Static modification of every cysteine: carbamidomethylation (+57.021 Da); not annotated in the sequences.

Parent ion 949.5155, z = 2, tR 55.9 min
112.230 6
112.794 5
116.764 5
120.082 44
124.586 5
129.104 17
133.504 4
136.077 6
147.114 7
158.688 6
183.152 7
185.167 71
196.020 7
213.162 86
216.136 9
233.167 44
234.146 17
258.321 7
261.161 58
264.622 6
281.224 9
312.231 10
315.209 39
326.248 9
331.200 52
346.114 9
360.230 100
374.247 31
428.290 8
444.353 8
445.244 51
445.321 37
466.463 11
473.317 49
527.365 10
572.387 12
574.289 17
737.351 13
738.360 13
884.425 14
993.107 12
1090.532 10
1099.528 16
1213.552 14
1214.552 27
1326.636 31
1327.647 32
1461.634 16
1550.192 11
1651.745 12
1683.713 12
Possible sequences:
#1 VLFLVLNSQFYENPSK	0.99
Modified residues: none | Chemical formula: C90H136N20O25 | Calculated mass: 1896.9985 Da | Share of listed intensity explained: 75% | Backbone bonds with an ion: 13 of 15 | Protein: Serine/threonine-protein phosphatase CPPED1 (CPPED1, Q9BRF8) | Residues: 158-173 | Protein's organism: Homo sapiens | Order taken from the database: V1-L2, S8-Q9
Assigned peaks: 120.08 = immonium F; 129.10 = y1-H2O+; 136.08 = immonium Y; 147.11 = y1+; 185.17 = a2+; 213.16 = b2+; 216.14 = y2-H2O+; 233.17 = LF-CO internal; 234.15 = y2+; 261.16 = LF internal; 326.25 = LVL internal; 331.20 = y3+; 360.23 = b3+; 374.25 = LFL internal; 445.24 = y4+; 445.32 = a4+; 473.32 = b4+; 572.39 = b5+; 574.29 = y5+; 737.35 = y6+; 884.43 = y7+; 1099.53 = y9+; 1213.55 = y10+; 1326.64 = y11+; 1327.65 = y11+ isotope

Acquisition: Sample organism: Homo sapiens. The fragmentation method was HCD.